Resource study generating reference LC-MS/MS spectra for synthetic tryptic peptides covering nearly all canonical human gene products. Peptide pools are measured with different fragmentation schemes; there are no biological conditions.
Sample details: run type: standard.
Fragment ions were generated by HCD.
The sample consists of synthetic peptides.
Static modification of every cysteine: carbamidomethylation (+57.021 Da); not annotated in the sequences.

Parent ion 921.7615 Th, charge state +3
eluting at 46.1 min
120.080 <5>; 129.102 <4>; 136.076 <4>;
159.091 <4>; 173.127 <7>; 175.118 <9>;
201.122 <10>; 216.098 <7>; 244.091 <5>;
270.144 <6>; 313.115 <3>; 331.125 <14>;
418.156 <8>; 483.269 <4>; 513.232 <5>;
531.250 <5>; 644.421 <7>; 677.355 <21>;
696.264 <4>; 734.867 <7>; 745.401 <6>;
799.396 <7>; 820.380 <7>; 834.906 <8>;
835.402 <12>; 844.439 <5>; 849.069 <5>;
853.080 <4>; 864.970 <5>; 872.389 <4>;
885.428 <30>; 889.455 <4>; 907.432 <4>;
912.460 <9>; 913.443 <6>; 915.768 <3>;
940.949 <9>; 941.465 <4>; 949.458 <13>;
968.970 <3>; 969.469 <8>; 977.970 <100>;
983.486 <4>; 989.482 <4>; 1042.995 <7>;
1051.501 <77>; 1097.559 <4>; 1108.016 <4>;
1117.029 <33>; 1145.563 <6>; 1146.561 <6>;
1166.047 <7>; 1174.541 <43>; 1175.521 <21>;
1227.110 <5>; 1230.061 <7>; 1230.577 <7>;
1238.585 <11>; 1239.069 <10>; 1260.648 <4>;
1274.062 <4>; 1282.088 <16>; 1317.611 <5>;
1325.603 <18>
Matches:
#1 ISSQDMFGQTAEDYALCSDLRSIR (0.99)
Elemental formula: C115H183N33O42S2
Error: -0.5 ppm
Matched intensity: 76%
Bonds covered: 15 of 23
Order not fixed by the main ion series: Y14-D19, L20-I23
Annotated peaks: imm(F) 120.080; imm(Y) 136.076; a(2) 173.127; y(1) 175.118; b(2) 201.122; internal SQ 216.098; b(3)-H2O 270.144; internal SQD-H2O 313.115; internal SQD 331.125; internal SSQD 418.156; b(5)-H2O 513.232; b(5) 531.250; y(5) 644.421; y(11)++ 677.355; y(12)++ 734.867; y(13)++ 799.396; y(14)++ 834.906; y(14)++ iso1 835.402; y(15)++ 885.428; precursor-H2O+++ 915.768; y(16)-NH3++ 940.949; y(16)++ 949.458; y(17)-H2O++ 968.970; y(17)-NH3++ 969.469; y(17)++ 977.970; y(8)-NH3 989.482; y(18)-NH3++ 1042.995; y(18)++ 1051.501; y(19)-H2O++ 1108.016; y(19)++ 1117.029; y(20)++ 1174.541; y(21)-NH3++ 1230.061; y(21)++ 1238.585; y(22)++ 1282.088; y(23)++ 1325.603